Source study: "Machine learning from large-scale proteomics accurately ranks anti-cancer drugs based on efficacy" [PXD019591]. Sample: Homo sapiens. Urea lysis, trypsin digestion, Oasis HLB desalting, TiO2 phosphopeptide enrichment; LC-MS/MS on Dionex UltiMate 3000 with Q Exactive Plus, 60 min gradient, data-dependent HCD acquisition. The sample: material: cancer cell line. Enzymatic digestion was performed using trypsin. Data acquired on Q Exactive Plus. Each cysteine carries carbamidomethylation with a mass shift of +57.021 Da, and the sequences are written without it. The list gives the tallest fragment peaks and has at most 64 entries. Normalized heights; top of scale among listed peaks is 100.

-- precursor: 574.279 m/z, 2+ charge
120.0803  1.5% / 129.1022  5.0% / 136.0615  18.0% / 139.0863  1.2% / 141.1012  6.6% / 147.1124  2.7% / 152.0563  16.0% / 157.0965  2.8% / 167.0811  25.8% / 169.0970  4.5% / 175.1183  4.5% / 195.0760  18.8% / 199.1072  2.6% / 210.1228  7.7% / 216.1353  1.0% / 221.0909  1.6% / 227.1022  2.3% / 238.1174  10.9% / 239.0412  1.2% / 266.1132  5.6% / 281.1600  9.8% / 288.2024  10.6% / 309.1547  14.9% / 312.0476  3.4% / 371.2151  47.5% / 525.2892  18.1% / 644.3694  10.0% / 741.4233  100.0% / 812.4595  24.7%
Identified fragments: y1 at 175.1183, y2 at 288.2024, y6 at 644.3694, y7 at 741.4233, y7 2+ at 371.2151, y8 at 812.4595, b2 at 239.0412, b3-H3PO4 at 238.1174, b4-H3PO4 at 309.1547, prec-H3PO4 2+ at 525.2892, internal-GV-CO at 129.1022, internal-PA-CO at 141.1012, internal-GV at 157.0965, internal-PA at 169.0970
Best candidate: AS(ph)PAPAGVEIR, probability 99%
Modifications: phosphorylation on S2
Explained intensity: 69%
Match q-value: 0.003
Source protein: Isoform LCRMP-4 of Dihydropyrimidinase-related protein 3 (DPYSL3, Q14195-2)
Protein positions: 101-111
Measured neutral mass: 1146.543 Da
Stretches of unproven order: A1-S2, A6-E9